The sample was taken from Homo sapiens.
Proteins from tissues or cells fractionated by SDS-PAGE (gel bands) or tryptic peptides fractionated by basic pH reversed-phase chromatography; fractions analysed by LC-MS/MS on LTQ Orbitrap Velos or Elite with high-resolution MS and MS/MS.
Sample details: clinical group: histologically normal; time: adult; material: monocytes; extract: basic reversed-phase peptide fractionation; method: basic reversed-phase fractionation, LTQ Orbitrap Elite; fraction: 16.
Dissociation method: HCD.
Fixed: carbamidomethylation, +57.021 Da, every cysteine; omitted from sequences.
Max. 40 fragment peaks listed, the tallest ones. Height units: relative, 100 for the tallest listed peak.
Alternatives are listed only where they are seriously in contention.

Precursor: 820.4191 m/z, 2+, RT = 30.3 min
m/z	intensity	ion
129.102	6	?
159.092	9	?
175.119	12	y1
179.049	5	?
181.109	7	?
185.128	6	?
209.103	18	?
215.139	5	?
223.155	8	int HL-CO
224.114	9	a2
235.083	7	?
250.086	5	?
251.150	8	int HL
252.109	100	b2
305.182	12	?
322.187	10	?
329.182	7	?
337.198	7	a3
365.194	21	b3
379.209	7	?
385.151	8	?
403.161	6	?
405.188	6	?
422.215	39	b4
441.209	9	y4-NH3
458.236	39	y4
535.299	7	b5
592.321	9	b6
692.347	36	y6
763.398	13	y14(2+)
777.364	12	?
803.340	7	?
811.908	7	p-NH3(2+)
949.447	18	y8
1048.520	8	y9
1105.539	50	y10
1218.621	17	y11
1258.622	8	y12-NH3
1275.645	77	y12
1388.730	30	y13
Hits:
1. [+43.0058]-AHLGLGVQEPHPGER, probability 99%
PTMs: carbamylation on the N-terminus; Theoretical neutral mass: 1638.8227 Da; Error: +0.6 ppm; Matched intensity: 79%; Species: Homo sapiens; Order not fixed by the main ion series: Q8-E9, P10-H11, P12-E14